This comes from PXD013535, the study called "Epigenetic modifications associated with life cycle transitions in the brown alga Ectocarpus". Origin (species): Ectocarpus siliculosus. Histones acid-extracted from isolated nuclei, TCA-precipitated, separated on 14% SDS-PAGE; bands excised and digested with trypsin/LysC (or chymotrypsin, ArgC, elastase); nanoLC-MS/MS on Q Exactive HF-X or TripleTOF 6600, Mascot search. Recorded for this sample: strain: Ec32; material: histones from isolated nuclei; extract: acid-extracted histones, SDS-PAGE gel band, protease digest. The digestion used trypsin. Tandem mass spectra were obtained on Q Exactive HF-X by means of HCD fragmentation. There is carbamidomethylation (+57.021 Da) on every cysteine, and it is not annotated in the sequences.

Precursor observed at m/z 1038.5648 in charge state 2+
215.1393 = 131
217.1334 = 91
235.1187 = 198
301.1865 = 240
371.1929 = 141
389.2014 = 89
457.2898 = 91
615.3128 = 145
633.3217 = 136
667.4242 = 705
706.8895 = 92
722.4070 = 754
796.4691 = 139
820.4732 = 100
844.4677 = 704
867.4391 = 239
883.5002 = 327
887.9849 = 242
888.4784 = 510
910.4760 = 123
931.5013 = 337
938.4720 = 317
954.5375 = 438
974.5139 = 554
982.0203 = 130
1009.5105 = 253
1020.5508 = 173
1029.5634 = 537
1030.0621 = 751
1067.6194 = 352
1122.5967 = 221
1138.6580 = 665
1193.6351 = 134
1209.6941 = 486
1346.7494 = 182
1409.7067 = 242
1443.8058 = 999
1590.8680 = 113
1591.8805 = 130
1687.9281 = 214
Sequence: LTSSPFPHAALASEPLRPGK
P(correct): 99%
Precursor error: -0.6 ppm; Bonds covered: 16 of 19; Source protein: Uncharacterized protein (Esi_0016_0019, D7FLH0); Taxon: Ectocarpus siliculosus; Measured neutral mass: 2075.115 Da; Order taken from the database: P15-L16, P18-K20
Explained peaks: 215.1393 b2; 235.1187 internal-PH; 301.1865 y3; 371.1929 b4-H2O; 389.2014 b4; 457.2898 y4; 615.3128 b6-H2O; 633.3217 b6; 667.4242 y6; 722.4070 y14++; 796.4691 y7; 844.4677 y16++; 867.4391 b8; 883.5002 y8; 887.9849 y17++; 888.4784 b17++; 910.4760 a9; 931.5013 y18++; 938.4720 b9; 954.5375 y9; 982.0203 y19++; 1009.5105 b10; 1029.5634 prec-H2O++; 1030.0621 prec-NH3++; 1067.6194 y10; 1122.5967 b11; 1138.6580 y11; 1193.6351 b12; 1209.6941 y12; 1346.7494 y13; 1409.7067 b14; 1443.8058 y14; 1590.8680 y15; 1591.8805 y15 13C; 1687.9281 y16